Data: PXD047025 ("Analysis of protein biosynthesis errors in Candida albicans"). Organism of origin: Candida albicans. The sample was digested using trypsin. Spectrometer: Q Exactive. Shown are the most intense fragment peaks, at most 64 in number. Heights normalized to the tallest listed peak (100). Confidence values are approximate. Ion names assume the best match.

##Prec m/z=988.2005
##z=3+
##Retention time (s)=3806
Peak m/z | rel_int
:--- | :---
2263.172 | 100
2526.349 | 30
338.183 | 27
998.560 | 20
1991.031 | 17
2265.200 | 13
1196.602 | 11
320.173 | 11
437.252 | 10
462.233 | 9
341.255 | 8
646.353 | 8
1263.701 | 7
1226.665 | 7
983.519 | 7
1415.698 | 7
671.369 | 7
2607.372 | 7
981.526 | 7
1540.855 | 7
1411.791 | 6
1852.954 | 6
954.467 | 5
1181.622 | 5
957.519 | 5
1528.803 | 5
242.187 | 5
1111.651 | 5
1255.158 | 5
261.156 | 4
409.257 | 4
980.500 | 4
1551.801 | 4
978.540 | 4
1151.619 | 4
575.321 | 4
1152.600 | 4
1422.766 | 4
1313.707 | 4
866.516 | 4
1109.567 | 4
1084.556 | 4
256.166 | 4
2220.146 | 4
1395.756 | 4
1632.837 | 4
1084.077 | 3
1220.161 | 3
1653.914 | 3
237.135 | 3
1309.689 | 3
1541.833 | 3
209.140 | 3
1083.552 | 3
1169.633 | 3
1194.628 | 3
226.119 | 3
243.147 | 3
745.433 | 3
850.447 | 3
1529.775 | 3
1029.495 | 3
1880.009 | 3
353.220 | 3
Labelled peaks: 2526.349 y26+, 338.183 b3+, 998.560 y10+, 1196.602 b13+, 320.173 b3-H2O+, 437.252 b4+, 462.233 y4+, 646.353 y6+, 1226.665 y12+, 2607.372 y27-H2O+, 981.526 y10-NH3+, 1540.855 y15+, 1411.791 y14+, 954.467 b11+, 1111.651 y11+, 1255.158 y26-NH3++, 261.156 y2+, 409.257 a4+, 1551.801 b16+, 575.321 y5+, 1422.766 b15+, 256.166 GVV internal, 1220.161 y25++, 1653.914 y16+, 237.135 HV internal, 1309.689 b14+, 209.140 HV-CO internal, 1169.633 y24++, 1194.628 b25++, 243.147 y2-H2O+, 745.433 y7+, 353.220 PGVV internal
Potential peptides:
* LSHVSTGGGASLELLEGKDLPGVVALSNKN - confident
Theoretical neutral mass: 2961.5771 Da
Matched intensity: 47%
Source protein: Phosphoglycerate kinase (PGK1, P46273)
Species: Candida albicans
Order not fixed by the main ion series: L1-H3, G7-S11, L12-E13, G17-K18, P21-V23, S27-N28, K29-N30